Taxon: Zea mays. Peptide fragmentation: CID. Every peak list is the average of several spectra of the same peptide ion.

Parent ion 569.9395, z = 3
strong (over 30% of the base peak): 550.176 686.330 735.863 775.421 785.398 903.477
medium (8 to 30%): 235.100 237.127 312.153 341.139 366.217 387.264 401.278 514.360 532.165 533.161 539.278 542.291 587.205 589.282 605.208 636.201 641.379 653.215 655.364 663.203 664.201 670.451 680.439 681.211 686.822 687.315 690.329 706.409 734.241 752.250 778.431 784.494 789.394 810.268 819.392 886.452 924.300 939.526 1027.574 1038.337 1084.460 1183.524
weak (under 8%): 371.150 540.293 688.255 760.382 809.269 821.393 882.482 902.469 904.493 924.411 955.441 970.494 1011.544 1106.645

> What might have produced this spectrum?
TM(+15.99)DDAMAGDNVGLLLR, very high

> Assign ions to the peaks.
550.176 = b5+; 681.211 = b6+; 924.300 = b9+; 401.278 = y3+; 670.451 = y6+; 663.203 = b6-H2O+; 752.250 = b7+; 734.241 = b7-H2O+; 514.360 = y4+; 1038.337 = b10+; 784.494 = y7+; 532.165 = b5-H2O+; 1027.574 = y10+; 653.215 = a6+; 688.255 = b7-CH4SO+; 809.269 = b8+

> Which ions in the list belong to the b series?
b5, b6, b7, b8, b9 and b10.